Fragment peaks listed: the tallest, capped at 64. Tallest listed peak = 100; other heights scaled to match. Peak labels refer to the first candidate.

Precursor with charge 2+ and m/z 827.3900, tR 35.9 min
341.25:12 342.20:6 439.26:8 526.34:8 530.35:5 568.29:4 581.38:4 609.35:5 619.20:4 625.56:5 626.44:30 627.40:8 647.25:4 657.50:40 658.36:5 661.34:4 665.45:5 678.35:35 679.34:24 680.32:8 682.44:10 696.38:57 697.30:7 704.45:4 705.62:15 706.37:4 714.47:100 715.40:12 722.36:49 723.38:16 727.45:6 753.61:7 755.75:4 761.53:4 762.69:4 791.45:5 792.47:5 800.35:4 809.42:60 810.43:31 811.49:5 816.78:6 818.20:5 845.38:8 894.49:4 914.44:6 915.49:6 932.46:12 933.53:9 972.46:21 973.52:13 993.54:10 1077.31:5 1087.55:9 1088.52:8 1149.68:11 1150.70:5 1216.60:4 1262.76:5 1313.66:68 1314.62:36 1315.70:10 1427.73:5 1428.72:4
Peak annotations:
* 439.26 = y3 +TYR
* 568.29 = y4 +E
* 722.36 = y6 +PG
* 809.42 = y7 +S
* 972.46 = y8 +Y
* 1087.55 = y9 +D
* 1216.60 = y10 +E
* 1313.66 = y11 +P
* 657.50 = y11^2+
* 1427.73 = y12 +N
* 714.47 = y12^2+
* 341.25 = b3 +LLN
* 682.44 = b6 +PED
* 845.38 = b7 +Y
* 932.46 = b8 +S
* 704.45 = y6-H2O
* 791.45 = y7-H2O
* 792.47 = y7-NH3
* 705.62 = y12-H2O^2+
* 665.45 = b6-NH3
* 914.44 = b8-H2O
* 915.49 = b8-NH3
* 723.38 = y6 13C
* 810.43 = y7 13C
* 933.53 = b8 13C
* 973.52 = y8 13C
* 1088.52 = y9 13C
* 1314.62 = y11 13C
* 1428.72 = y12 13C
Likeliest peptide: LLNPEDYSPGETYR (0.99)
Molecular formula: C73H108N18O26
Calculated monoisotopic mass: 1652.7682 Da
Error: -1.7 ppm
Matched intensity: 63%
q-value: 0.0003
From protein: Uncharacterized protein YfhH (yfhH, O31576)
Taxon: Bacillus subtilis
Measured neutral mass: 1652.765 Da
Specificity: one end was not made by the enzyme
Stretches of unproven order: P9-G10, T12-R14

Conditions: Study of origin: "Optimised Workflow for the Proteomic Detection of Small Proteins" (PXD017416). The sample was taken from Bacillus subtilis subsp. subtilis str. 168. Sample conditions: strain: 168 trp+; material: cells (intracellular proteins); extract: Arg-C digest; method: LTQ Orbitrap Elite, CID. Fragmentation technique: CID. Fragment m/z values are accurate only to about 0.5.